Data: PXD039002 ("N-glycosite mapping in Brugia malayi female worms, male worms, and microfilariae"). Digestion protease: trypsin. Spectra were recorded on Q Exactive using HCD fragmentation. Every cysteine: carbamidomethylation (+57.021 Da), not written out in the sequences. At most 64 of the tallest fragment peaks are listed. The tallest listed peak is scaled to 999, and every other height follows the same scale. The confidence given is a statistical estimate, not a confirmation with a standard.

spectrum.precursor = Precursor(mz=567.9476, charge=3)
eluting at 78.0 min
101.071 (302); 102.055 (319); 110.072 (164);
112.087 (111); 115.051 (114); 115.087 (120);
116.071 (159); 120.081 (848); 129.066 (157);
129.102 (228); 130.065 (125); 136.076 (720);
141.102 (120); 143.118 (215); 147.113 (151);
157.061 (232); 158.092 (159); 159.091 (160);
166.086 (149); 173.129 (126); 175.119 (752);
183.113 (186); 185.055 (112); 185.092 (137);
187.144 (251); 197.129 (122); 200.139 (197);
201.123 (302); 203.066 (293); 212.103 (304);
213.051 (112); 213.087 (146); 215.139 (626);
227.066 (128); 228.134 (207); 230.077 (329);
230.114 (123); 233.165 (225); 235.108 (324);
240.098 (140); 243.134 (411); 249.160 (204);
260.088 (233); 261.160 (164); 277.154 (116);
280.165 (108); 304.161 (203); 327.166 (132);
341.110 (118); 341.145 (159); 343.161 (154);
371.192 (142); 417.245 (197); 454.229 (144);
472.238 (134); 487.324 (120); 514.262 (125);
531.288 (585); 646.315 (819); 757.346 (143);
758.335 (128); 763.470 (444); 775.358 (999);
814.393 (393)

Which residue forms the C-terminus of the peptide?
R = arginine.

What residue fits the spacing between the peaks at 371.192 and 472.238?
Here the gap is 101.046, a match for threonine (T) with its residue mass of 101.048.

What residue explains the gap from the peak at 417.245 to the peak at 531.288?
Subtraction gives 114.043, which matches the residue mass of asparagine (N) (114.043).

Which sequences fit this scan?
1. LEQTLNDLEDNLER [high, 99%]

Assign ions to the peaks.
101.071: imm. Q, 102.055: imm. E, 112.087: imm. R-NH3, 158.092: y1-NH3, 175.119: y1, 215.139: a2, 243.134: b2, 304.161: y2, 343.161: int. LND, 371.192: b3, 417.245: y3, 454.229: b4-H2O, 472.238: b4, 514.262: y4-NH3, 531.288: y4, 646.315: y5, 757.346: y6-H2O, 758.335: y6-NH3, 775.358: y6, 814.393: b7

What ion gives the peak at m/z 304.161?
The ion observed at m/z 304.161 is y2. It represents the last 2 residues (ER), charge 1+.